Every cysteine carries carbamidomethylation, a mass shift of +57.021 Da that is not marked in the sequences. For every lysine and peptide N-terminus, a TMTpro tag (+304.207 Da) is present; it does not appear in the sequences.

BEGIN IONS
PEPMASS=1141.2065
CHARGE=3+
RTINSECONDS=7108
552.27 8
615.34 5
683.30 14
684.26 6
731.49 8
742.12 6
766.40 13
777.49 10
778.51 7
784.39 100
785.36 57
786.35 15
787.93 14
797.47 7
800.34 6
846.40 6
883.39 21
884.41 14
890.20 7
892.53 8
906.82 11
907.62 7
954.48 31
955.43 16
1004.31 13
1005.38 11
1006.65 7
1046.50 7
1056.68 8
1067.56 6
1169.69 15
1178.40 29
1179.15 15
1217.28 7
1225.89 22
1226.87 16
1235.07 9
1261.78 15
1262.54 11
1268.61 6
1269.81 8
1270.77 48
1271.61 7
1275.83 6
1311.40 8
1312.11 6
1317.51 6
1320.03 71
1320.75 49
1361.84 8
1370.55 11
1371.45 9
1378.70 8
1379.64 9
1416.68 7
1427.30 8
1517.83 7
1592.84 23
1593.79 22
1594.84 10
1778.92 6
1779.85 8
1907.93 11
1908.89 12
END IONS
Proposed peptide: MDLIDLEDETIDAEVM[Oxidation]NSLAVTMDDFR, probability 99%
PTMs: oxidation on M16
Calculated mass: 3420.5947 Da
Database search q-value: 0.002
From protein: Transitional endoplasmic reticulum ATPase (VCP, P55072)
Position in protein: 427-453
Protein's organism: Homo sapiens
Measured neutral mass: 3420.598 Da
Labelled peaks: 552.27 y4; 683.30 y5; 784.39 y6; 883.39 y7; 954.48 y8; 1067.56 y9; 1268.61 y11; 1379.64 y24^2; 777.49 b4; 892.53 b5; 1378.70 b9; 1592.84 b11; 1778.92 b13; 890.20 b13^2; 1907.93 b14; 1004.31 b15^2; 1178.40 b18^2; 1235.07 b19^2; 1320.03 b21^2; 766.40 y6-18; 1225.89 b19-18^2; 1370.55 b22^2 or y24-18^2; 684.26 y5 13C; 785.36 y6 13C; 884.41 y7 13C; 955.43 y8 13C; 1593.79 b11 13C; 1779.85 b13 13C; 1908.89 b14 13C

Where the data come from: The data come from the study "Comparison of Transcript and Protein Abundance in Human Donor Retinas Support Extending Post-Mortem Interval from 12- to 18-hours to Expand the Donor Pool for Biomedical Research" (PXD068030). Source organism: Homo sapiens. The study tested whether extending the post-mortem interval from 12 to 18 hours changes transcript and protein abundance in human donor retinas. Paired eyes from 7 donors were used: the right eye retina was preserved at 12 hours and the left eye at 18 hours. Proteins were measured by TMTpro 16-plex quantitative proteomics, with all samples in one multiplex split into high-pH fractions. The sample: material: retina (macular punch inferior to fovea); mixed in multiplex: post-mortem interval 12 h and 18 h, 7 donors; fraction: high pH fraction 22% acetonitrile. Protease: trypsin. Peptides were fragmented with CID and the spectra were recorded on Orbitrap Eclipse. Expect fragment mass errors of up to 0.5 m/z.